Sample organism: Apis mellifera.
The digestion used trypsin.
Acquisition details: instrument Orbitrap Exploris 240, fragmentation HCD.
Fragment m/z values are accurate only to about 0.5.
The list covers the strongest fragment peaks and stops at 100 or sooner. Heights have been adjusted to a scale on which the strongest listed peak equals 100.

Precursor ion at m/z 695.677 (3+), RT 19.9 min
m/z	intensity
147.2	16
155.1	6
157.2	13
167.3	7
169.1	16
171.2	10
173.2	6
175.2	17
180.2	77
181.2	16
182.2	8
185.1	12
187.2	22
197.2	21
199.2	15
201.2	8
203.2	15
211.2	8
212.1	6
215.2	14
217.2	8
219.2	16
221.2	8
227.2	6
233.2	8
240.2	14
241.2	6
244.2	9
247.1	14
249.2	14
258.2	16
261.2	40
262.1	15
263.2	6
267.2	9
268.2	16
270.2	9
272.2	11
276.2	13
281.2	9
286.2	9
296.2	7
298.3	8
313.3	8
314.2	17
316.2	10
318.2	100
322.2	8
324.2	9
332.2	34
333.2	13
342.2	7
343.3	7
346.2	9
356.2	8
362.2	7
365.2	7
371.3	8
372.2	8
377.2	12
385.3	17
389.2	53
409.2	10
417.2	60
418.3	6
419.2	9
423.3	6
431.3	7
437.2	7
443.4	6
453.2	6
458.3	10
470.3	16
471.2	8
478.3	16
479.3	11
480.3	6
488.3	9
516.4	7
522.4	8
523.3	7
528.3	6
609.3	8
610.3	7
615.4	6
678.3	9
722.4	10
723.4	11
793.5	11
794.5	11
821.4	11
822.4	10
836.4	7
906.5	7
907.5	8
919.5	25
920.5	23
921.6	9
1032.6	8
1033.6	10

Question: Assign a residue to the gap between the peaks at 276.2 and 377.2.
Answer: Observed difference: 101.0. Matching residue: threonine (T). Residue mass: 101.0.

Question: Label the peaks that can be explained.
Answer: 147.2: y1 +K, 276.2: y2 +E, 377.2: y3 +T, 478.3: y4 +T, 822.4: y7 +SQE, 919.5: y8 +P, 1032.6: y9 +L, 261.2: b2 +IM(ox), 332.2: b3 +A, 258.2: y2-H2O, 314.2: b3-H2O, 906.5: b9-H2O, 233.2: a2

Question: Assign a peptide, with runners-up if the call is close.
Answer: IM(ox)AISGPTHELPSQETTEK (confidence 99%)

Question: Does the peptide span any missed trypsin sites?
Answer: No missed sites.

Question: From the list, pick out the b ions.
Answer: b2 and b3.